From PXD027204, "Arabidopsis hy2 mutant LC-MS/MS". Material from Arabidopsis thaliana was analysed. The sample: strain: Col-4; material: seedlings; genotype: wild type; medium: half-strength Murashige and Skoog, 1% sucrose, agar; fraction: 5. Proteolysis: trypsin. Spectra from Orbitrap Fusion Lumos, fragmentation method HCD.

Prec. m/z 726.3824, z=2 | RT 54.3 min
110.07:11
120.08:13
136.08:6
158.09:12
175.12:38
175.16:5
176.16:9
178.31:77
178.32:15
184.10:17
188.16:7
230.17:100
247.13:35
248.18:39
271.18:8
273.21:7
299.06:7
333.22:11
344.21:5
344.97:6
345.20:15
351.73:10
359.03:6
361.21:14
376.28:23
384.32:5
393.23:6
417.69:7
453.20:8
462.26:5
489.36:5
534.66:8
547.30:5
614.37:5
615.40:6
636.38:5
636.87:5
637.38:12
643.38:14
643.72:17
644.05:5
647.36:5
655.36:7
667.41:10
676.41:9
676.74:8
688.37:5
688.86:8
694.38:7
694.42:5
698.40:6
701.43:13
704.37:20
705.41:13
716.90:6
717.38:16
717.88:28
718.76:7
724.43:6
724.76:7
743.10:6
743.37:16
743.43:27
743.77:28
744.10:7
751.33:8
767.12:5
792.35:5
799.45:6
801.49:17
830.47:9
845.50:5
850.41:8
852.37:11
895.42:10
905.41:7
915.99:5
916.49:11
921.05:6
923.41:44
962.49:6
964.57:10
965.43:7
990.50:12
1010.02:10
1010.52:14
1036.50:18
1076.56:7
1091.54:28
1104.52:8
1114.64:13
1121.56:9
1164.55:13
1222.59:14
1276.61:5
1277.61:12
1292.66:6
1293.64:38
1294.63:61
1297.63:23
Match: [TMT6plex]-MTC[Carbamidomethyl]ETAIQLR (99%)
PTMs: a TMT 6/10/11-plex tag on the N-terminus and carbamidomethylation on C3 | Chemical formula: C57[13C]4H107N16[15N]O19S2 | Monoisotopic mass: 1450.7475 Da | Mass error: +1.9 ppm | Backbone bonds with an ion: 9 of 9 | Stretches of unproven order: none
Annotation: y1 at 175.12, y6 at 701.43, y7 at 830.47, y8 at 990.50, y9 at 1091.54, b1 at 361.21, b2 at 462.26, b4 at 751.33, b5 at 852.37, b6 at 923.41, b7 at 1036.50, b8 at 1164.55, y1-NH3 at 158.09, y2-NH3 at 271.18, b6-H2O at 905.41, a1 at 333.22, a6 at 895.42, tag ion at 230.17